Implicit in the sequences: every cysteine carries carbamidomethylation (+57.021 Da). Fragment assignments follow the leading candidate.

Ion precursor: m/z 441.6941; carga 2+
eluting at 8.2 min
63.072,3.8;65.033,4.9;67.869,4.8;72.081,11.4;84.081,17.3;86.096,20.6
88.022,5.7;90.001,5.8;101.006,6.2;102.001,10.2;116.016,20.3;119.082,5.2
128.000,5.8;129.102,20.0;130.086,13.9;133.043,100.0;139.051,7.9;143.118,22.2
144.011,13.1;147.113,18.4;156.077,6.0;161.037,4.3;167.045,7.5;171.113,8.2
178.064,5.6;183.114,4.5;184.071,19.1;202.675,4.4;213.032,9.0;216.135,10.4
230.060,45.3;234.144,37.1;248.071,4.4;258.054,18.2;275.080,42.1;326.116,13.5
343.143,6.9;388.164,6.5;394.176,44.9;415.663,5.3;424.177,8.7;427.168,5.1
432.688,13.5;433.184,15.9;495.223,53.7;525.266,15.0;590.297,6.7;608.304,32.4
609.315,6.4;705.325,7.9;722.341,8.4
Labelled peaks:
| m/z | ion |
|---|---|
| 147.11 | y1 |
| 234.14 | y2 |
| 394.18 | y3 |
| 495.22 | y4 |
| 608.30 | y5 |
| 722.34 | y6 |
| 275.08 | b2 |
| 388.16 | b3 |
| 129.10 | y1-H2O |
| 130.09 | y1-NH3 |
| 216.14 | y2-H2O |
| 590.30 | y5-H2O |
| 705.33 | y6-NH3 |
| 258.05 | b2-NH3 |
| 133.04 | a1 |
| 432.69 | precursor-H2O^2 |
| 433.18 | precursor-NH3^2 |
| 230.06 | internal CS-H2O |
| 248.07 | internal CS |
| 84.08 | K-NH3 immonium |
| 86.10 | L/I immonium |
Best hit: CNLTCSK (confidence 0.99)
Calculated monoisotopic mass: 881.3735 Da | Backbone bonds with an ion: 6 of 6 | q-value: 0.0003 | Observed mass: 881.374 Da | Order not shown by the fragments: none

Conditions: The sample: organism: Arabidopsis thaliana; strain: Columbia; material: native 2D gel piece of submerged culture medium; genotype: wild type; medium: B5 liquid medium with 1% sucrose; extract: in-gel Lys-C/trypsin digest. Enzyme used for proteolysis: trypsin. Instrument: Q Exactive, HCD.